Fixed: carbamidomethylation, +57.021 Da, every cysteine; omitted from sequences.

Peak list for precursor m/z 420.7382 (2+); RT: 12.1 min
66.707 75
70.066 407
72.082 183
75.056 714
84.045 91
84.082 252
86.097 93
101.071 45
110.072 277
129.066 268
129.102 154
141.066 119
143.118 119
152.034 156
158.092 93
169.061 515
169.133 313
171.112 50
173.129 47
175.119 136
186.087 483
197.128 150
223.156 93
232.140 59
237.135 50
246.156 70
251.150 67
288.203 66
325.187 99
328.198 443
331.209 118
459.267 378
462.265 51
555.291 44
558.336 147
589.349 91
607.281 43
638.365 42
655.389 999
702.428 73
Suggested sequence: GQPVQVGR
Match confidence: near certain
PTMs: none
Chemical formula: C35H61N13O11
Calculated mass: 839.4613 Da
Precursor error: +0.6 ppm
Intensity explained: 61%
Bonds covered: 6 of 7
Protein match: Farnesoic acid O-methyl transferase domain-containing protein (MXAN_5867, Q1D019)
Taxon: Myxococcus xanthus
Observed mass: 839.462 Da
Order not fixed by the main ion series: G1-Q2
Fragment assignments: imm(P) (70.066); imm(V) (72.082); imm(Q-NH3) (84.045); imm(Q) (101.071); a2 (158.092); b2-NH3 (169.061); int. PV-CO (169.133); y1 (175.119); b2 (186.087); int. PV (197.128); y2 (232.140); int. QPV (325.187); y6++ (328.198); y3 (331.209); y4 (459.267); y5 (558.336); y6-NH3 (638.365); y6 (655.389)

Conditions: Sample organism: Myxococcus xanthus DK 1622. Experimental condition: strain: DK1622 derivative. Protease used: trypsin. Acquisition instrument: Q Exactive.